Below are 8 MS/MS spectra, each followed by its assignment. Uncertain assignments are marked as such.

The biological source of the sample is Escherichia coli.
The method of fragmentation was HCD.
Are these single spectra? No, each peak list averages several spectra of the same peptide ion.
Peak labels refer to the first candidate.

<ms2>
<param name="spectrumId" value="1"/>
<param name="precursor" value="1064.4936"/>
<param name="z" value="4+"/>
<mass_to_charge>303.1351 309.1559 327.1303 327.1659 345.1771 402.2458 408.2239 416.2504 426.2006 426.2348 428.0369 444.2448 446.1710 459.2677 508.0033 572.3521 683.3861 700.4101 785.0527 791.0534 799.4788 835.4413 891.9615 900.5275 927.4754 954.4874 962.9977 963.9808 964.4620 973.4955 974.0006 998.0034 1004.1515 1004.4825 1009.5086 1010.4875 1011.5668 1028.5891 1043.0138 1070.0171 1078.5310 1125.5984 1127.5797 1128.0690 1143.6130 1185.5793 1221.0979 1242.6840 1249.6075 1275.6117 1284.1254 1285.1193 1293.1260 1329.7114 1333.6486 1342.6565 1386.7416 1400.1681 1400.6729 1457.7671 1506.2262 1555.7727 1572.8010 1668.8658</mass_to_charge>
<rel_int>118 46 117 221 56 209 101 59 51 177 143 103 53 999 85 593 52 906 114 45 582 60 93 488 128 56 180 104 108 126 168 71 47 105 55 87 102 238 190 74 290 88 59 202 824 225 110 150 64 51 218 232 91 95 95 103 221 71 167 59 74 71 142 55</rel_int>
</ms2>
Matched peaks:
* 402.2458 = y(3) +QVR
* 459.2677 = y(4) +G
* 572.3521 = y(5) +L
* 700.4101 = y(6) +Q
* 799.4788 = y(7) +V
* 900.5275 = y(8) +T
* 1028.5891 = y(9) +Q
* 1143.6130 = y(10) +D
* 1242.6840 = y(11) +V
* 1329.7114 = y(12) +S
* 1386.7416 = y(13) +G
* 1457.7671 = y(14) +A
* 1572.8010 = y(15) +D
* 683.3861 = y(6)-NH3
* 1011.5668 = y(9)-NH3
* 1125.5984 = y(10)-H2O
* 1555.7727 = y(15)-NH3
* 446.1710 = internal C[+57.0215]AVD
Sequence: E[-18.0106]TT[+79.9663]PTT[+79.9663]VNGGTVHFKGEVVNAAC[+57.0215]AVDAGSVDQTVQLGQVR, outside chance, 20%; else E[-18.0106]TT[+79.9663]PTTVNGGT[+79.9663]VHFKGEVVNAAC[+57.0215]AVDAGSVDQTVQLGQVR, outside chance, 15%; else E[-18.0106]TT[+79.9663]PT[+79.9663]TVNGGTVHFKGEVVNAAC[+57.0215]AVDAGSVDQTVQLGQVR, outside chance, 15%; else E[-18.0106]T[+79.9663]T[+79.9663]PTTVNGGTVHFKGEVVNAAC[+57.0215]AVDAGSVDQTVQLGQVR, outside chance, 10%

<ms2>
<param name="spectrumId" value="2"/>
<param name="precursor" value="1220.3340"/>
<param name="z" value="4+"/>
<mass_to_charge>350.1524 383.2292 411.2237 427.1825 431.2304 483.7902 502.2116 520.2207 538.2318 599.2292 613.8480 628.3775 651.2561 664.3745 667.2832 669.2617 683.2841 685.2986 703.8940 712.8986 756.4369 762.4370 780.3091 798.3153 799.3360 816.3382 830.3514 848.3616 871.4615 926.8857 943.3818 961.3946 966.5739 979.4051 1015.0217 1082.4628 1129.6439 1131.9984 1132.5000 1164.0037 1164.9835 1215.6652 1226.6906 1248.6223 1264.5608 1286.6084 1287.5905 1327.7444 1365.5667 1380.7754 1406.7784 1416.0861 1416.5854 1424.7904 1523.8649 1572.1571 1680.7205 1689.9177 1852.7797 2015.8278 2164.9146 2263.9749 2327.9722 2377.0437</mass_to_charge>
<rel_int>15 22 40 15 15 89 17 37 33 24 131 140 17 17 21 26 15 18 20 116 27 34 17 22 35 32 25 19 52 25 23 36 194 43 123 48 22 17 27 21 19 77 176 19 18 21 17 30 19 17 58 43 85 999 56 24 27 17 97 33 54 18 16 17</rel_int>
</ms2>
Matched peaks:
* 628.3775 = y(6)
* 756.4369 = y(7) +Q
* 966.5739 = y(9) +PL
* 483.7902 = y(9)²⁺
* 1129.6439 = y(10) +Y
* 1226.6906 = y(11) +P
* 613.8480 = y(11)²⁺
* 1327.7444 = y(12) +T
* 664.3745 = y(12)²⁺
* 1424.7904 = y(13) +P
* 712.8986 = y(13)²⁺
* 1523.8649 = y(14) +V
* 762.4370 = y(14)²⁺
* 1416.5854 = b(24)²⁺
* 1572.1571 = b(27)²⁺ +PVD
* 1406.7784 = y(13)-H2O
* 703.8940 = y(13)-H2O²⁺
* 411.2237 = internal PVDV
* 427.1825 = internal DPVD
Sequence: FM[+15.9949]STAM[+15.9949]FYPC[+57.0215]N[+0.9840]YGYINHTLSLDGDPVDVLVPTPYPLQPGSVIR, uncertain, 40%; else FM[+15.9949]STAM[+15.9949]FYPC[+57.0215]NYGYIN[+0.9840]HTLSLDGDPVDVLVPTPYPLQPGSVIR, uncertain, 40%

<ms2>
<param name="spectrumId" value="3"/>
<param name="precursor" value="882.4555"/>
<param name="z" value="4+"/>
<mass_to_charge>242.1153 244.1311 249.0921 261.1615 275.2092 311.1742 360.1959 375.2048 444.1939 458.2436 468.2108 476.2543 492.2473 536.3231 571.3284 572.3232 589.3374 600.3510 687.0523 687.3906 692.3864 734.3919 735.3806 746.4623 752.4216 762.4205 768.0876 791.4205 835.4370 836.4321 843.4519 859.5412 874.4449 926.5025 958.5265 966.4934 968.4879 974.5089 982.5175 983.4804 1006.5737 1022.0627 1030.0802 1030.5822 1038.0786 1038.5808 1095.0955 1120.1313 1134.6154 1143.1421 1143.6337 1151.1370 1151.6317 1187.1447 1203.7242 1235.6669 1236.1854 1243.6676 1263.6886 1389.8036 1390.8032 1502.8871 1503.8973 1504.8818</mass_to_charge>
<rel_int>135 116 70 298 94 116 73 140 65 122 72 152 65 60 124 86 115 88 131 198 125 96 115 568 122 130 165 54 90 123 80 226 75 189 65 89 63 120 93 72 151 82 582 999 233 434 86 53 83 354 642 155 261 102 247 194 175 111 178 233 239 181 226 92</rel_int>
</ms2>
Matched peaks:
* 275.2092 = y(2) +KK
* 536.3231 = y(4) +NF
* 746.4623 = y(6) +PL
* 859.5412 = y(7) +L
* 1203.7242 = y(10) +SEK
* 1389.8036 = y(11) +W
* 1502.8871 = y(12) +L
* 1030.5822 = y(17)²⁺
* 687.3906 = y(17)³⁺
* 1095.0955 = y(18)²⁺ +E
* 1143.6337 = y(19)²⁺ +P
* 1187.1447 = y(20)²⁺ +S
* 1235.6669 = y(21)²⁺ +P
* 261.1615 = b(2) +FL
* 375.2048 = b(3) +N
* 476.2543 = b(4) +T
* 589.3374 = b(5) +L
* 1022.0627 = y(17)-NH3²⁺
* 1134.6154 = y(19)-H2O²⁺
* 458.2436 = b(4)-H2O
* 571.3284 = b(5)-H2O
* 572.3232 = b(5)-NH3
* 734.3919 = b(6)-H2O
* 735.3806 = b(6)-NH3
* 835.4370 = b(7)-H2O
* 836.4321 = b(7)-NH3
* 983.4804 = b(8)-NH3
* 242.1153 = internal GPS
* 249.0921 = internal TM[+15.9949]
* 492.2473 = internal NTLY
* 600.3510 = internal PLNFK
* 1236.1854 = y(21)²⁺ iso1
* 1390.8032 = y(11) iso1
* 1503.8973 = y(12) iso1
* 1504.8818 = y(12) iso2
Sequence: FLNTLYTM[+15.9949]GPSPEPN[+0.9840]MTILWSEKLPLNFKK, probable, 90%; else FLNTLYTMGPSPEPN[+0.9840]M[+15.9949]TILWSEKLPLNFKK, outside chance, 5%

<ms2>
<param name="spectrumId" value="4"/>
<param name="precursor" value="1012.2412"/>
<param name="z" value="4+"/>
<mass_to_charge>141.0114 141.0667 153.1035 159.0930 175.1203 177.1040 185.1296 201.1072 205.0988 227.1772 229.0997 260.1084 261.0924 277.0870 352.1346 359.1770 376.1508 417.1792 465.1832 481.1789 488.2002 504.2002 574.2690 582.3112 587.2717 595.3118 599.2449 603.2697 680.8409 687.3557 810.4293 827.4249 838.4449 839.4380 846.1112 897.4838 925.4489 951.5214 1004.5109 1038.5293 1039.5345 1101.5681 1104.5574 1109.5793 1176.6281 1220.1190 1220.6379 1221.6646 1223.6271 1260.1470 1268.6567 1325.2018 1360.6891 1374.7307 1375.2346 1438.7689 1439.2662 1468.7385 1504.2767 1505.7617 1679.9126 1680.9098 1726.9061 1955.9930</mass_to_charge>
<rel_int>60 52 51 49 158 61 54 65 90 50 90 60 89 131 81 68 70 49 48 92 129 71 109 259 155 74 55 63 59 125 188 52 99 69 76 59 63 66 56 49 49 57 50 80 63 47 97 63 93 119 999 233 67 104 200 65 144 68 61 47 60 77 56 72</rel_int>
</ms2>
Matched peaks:
* 175.1203 = y(1) +R
* 582.3112 = y(4) +MYL
* 810.4293 = y(6) +LD
* 925.4489 = y(7) +D
* 1038.5293 = y(8) +L
* 1109.5793 = y(9) +A
* 1223.6271 = y(10) +N
* 1360.6891 = y(11) +H
* 680.8409 = y(11)²⁺
* 1955.9930 = y(16)
* 1220.1190 = y(22)²⁺
* 1268.6567 = y(23)²⁺ +P
* 846.1112 = y(23)³⁺
* 1325.2018 = y(24)²⁺ +I
* 1374.7307 = y(25)²⁺ +V
* 1439.2662 = y(26)²⁺ +Q[+0.9840]
* 205.0988 = b(2) +GF
* 352.1346 = b(3) +M[+15.9949]
* 481.1789 = b(4) +E
* 1260.1470 = y(23)-NH3²⁺
* 417.1792 = b(4)-CH4SO
* 177.1040 = a(2)
* 185.1296 = internal AL
* 201.1072 = internal PM-CO
* 229.0997 = internal PM
* 261.0924 = internal MQ[+0.9840]
* 277.0870 = internal M[+15.9949]E
* 376.1508 = internal M[+15.9949]EV
* 1039.5345 = y(8) iso1
* 1220.6379 = y(22)²⁺ iso1
* 1375.2346 = y(25)²⁺ iso1
Sequence: GFM[+15.9949]EVETPMMQ[+0.9840]VIPGGAAARPFITHHNALDLDMYLR, probable, 90%

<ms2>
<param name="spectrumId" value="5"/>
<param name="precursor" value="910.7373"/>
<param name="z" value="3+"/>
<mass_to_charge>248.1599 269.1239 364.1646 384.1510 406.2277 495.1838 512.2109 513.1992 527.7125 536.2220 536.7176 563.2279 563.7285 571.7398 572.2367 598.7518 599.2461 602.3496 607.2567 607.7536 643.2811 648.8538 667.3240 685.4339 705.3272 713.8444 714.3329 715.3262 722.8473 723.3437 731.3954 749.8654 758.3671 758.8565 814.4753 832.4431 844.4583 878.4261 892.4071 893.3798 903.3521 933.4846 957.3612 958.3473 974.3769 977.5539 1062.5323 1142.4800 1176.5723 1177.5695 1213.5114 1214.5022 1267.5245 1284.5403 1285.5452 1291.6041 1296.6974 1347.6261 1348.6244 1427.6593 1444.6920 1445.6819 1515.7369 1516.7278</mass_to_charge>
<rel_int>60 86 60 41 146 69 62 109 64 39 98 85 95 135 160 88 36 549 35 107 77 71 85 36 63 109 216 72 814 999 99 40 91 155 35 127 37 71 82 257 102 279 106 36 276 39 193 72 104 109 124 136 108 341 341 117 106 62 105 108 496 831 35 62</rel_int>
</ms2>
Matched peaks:
* 248.1599 = y(2) +TK
* 406.2277 = y(4) +GT
* 602.3496 = y(6) +PV
* 731.3954 = y(7) +E
* 832.4431 = y(8) +T
* 933.4846 = y(9) +T
* 1062.5323 = y(10) +E
* 1177.5695 = y(11) +N[+0.9840]
* 1291.6041 = y(12) +N
* 1348.6244 = y(13) +G
* 1445.6819 = y(14) +P
* 723.3437 = y(14)²⁺
* 1516.7278 = y(15) +A
* 758.8565 = y(15)²⁺
* 878.4261 = y(18)²⁺ +PAA
* 536.7176 = b(11)²⁺
* 572.2367 = b(12)²⁺ +A
* 1214.5022 = b(13) +A
* 607.7536 = b(13)²⁺
* 1285.5452 = b(14) +A
* 643.2811 = b(14)²⁺
* 1427.6593 = y(14)-H2O
* 714.3329 = y(14)-H2O²⁺
* 749.8654 = y(15)-H2O²⁺
* 512.2109 = b(5)-H2O
* 513.1992 = b(5)-NH3
* 957.3612 = b(10)-H2O
* 958.3473 = b(10)-NH3
* 527.7125 = b(11)-H2O²⁺
* 563.2279 = b(12)-H2O²⁺
* 563.7285 = b(12)-NH3²⁺
* 598.7518 = b(13)-H2O²⁺
* 599.2461 = b(13)-NH3²⁺
* 1267.5245 = b(14)-H2O
* 269.1239 = internal PGN
* 384.1510 = internal PGNN[+0.9840]
Sequence: GDDNKN[+0.9840]SGDAPAAAPGNN[+0.9840]ETTEPVGTTK, outside chance, 30%; else GDDNKN[+0.9840]SGDAPAAAPGN[+0.9840]NETTEPVGTTK, outside chance, 25%; else GDDN[+0.9840]KNSGDAPAAAPGNN[+0.9840]ETTEPVGTTK, outside chance, 20%; else GDDN[+0.9840]KNSGDAPAAAPGN[+0.9840]NETTEPVGTTK, outside chance, 20%

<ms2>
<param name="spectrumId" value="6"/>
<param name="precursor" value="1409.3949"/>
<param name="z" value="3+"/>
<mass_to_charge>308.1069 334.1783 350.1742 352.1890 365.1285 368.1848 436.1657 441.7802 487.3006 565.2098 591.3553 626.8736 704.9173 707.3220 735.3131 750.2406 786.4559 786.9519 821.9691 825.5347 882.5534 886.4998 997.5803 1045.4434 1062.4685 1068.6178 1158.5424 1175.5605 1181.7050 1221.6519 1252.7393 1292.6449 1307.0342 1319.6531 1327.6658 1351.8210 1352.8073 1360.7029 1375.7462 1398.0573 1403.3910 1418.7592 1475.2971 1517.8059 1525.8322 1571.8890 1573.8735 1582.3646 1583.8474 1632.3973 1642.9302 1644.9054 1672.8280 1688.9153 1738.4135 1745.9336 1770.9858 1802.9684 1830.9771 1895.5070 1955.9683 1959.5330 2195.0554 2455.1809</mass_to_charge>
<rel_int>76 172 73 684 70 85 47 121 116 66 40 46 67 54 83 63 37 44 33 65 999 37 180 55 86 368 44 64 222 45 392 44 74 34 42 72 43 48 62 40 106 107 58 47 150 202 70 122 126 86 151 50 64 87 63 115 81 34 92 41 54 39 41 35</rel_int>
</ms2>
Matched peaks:
* 487.3006 = y(5)
* 825.5347 = y(8) +PLK
* 882.5534 = y(9) +G
* 441.7802 = y(9)²⁺
* 997.5803 = y(10) +D
* 1068.6178 = y(11) +A
* 1181.7050 = y(12) +I
* 591.3553 = y(12)²⁺
* 1252.7393 = y(13) +A
* 626.8736 = y(13)²⁺
* 1351.8210 = y(14) +V
* 704.9173 = y(15)²⁺ +G
* 1571.8890 = y(16) +Y
* 786.4559 = y(16)²⁺
* 1642.9302 = y(17) +A
* 821.9691 = y(17)²⁺
* 1770.9858 = y(18) +Q
* 1418.7592 = y(27)²⁺
* 1475.2971 = y(28)²⁺ +L
* 1525.8322 = y(29)²⁺ +T
* 1582.3646 = y(30)²⁺ +I
* 1688.9153 = y(32)²⁺ +NV
* 1802.9684 = y(34)²⁺ +LN[+0.9840]
* 1307.0342 = y(38)³⁺
* 308.1069 = b(2) +FC[+57.0215]
* 365.1285 = b(3) +G
* 436.1657 = b(4) +A
* 565.2098 = b(5) +E
* 735.3131 = b(7) +GL
* 1292.6449 = b(23)²⁺
* 1672.8280 = b(31)²⁺
* 1573.8735 = y(30)-NH3²⁺
* 1045.4434 = b(10)-H2O
* 707.3220 = a(7)
* 1403.3910 = precursor-H2O³⁺
* 786.9519 = y(16)²⁺ iso1
* 1352.8073 = y(14) iso1
Sequence: FC[+57.0215]GAEGLN[+0.9840]NVITLSTFRNAEFLQAYGVAIADGPLKGLAAR, probable, 90%; else FC[+57.0215]GAEGLNN[+0.9840]VITLSTFRNAEFLQAYGVAIADGPLKGLAAR, outside chance, 10%

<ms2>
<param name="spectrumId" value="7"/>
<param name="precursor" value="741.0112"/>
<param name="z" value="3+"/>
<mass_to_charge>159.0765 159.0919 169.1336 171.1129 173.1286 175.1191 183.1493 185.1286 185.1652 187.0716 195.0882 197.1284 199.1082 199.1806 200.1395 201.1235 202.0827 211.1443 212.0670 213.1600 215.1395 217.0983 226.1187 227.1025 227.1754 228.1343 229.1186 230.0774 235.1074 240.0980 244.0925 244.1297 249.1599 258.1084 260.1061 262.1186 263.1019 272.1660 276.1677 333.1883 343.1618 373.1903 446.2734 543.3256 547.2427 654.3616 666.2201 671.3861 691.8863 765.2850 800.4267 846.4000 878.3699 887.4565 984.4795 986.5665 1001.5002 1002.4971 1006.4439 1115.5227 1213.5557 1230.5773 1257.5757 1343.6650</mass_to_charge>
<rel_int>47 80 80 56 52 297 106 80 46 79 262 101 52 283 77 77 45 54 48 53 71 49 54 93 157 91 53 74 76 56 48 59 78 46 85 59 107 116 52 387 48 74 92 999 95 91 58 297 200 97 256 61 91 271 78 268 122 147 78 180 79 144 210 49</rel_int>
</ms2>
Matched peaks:
* 175.1191 = y(1) +R
* 276.1677 = y(2) +T
* 333.1883 = y(3) +G
* 446.2734 = y(4) +I
* 543.3256 = y(5) +P
* 272.1660 = y(5)²⁺
* 671.3861 = y(6) +Q
* 800.4267 = y(7) +E
* 887.4565 = y(8) +S
* 1001.5002 = y(9) +N
* 1230.5773 = y(11) +N[+0.9840]N
* 1343.6650 = y(12) +L
* 263.1019 = b(2) +FD
* 666.2201 = b(6)
* 765.2850 = b(7) +V
* 878.3699 = b(8) +L
* 654.3616 = y(6)-NH3
* 984.4795 = y(9)-NH3
* 1213.5557 = y(11)-NH3
* 235.1074 = a(2)
* 159.0765 = internal GT
* 171.1129 = internal IG
* 183.1493 = internal PI-CO
* 185.1652 = internal VL-CO
* 187.0716 = internal N[+0.9840]A
* 199.1806 = internal LL-CO
* 201.1235 = internal LN[+0.9840]-CO
* 202.0827 = internal NS
* 211.1443 = internal PI
* 213.1600 = internal VL
* 226.1187 = internal QP
* 227.1754 = internal LL
* 229.1186 = internal LN[+0.9840]
* 230.0774 = internal N[+0.9840]N
* 240.0980 = internal EQ-H2O
* 244.0925 = internal GN[+0.9840]A
* 258.1084 = internal EQ
* 260.1061 = internal C[+57.0215]V
* 343.1618 = internal LN[+0.9840]N
* 373.1903 = internal C[+57.0215]VL
* 1002.4971 = y(9) iso1
Sequence: FDGN[+0.9840]AC[+57.0215]VLLN[+0.9840]NNSEQPIGTR, favoured, 75%; else FDGN[+0.9840]AC[+57.0215]VLLNN[+0.9840]NSEQPIGTR, outside chance, 15%; else FDGN[+0.9840]AC[+57.0215]VLLNNN[+0.9840]SEQPIGTR, outside chance, 10%

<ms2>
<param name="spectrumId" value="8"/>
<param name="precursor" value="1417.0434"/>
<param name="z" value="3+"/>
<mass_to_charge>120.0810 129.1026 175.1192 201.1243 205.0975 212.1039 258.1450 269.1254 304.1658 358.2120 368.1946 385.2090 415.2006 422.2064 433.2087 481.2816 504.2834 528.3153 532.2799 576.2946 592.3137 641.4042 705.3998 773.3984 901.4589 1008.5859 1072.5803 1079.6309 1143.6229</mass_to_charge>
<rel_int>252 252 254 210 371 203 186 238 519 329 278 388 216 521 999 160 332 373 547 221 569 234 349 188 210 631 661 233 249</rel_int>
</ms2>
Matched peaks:
* 422.2064 = y(3) +M[+15.9949]QK
* 592.3137 = y(5) +GI
* 705.3998 = y(6) +L
* 1072.5803 = y(10)
* 1143.6229 = y(11) +A
* 205.0975 = b(2) +FG
* 304.1658 = b(3) +V
* 433.2087 = b(4) +E
* 532.2799 = b(5) +V
* 129.1026 = y(1)-H2O
* 258.1450 = y(2)-NH3
* 358.2120 = y(3)-CH4SO
* 528.3153 = y(5)-CH4SO
* 641.4042 = y(6)-CH4SO
* 1008.5859 = y(10)-CH4SO
* 1079.6309 = y(11)-CH4SO
* 415.2006 = b(4)-H2O
* 504.2834 = a(5)
* 212.1039 = internal PN
* 269.1254 = internal PGN
* 368.1946 = internal PGNV
* 385.2090 = internal GVEV
* 481.2816 = internal PGNVL
* 576.2946 = internal PNVHQ
* 120.0810 = F immonium
Sequence: FGVEVIAETNVPLDPNVHQAIAM[+15.9949]VESDDVAPGNVLGIM[+15.9949]QK, uncertain, 60%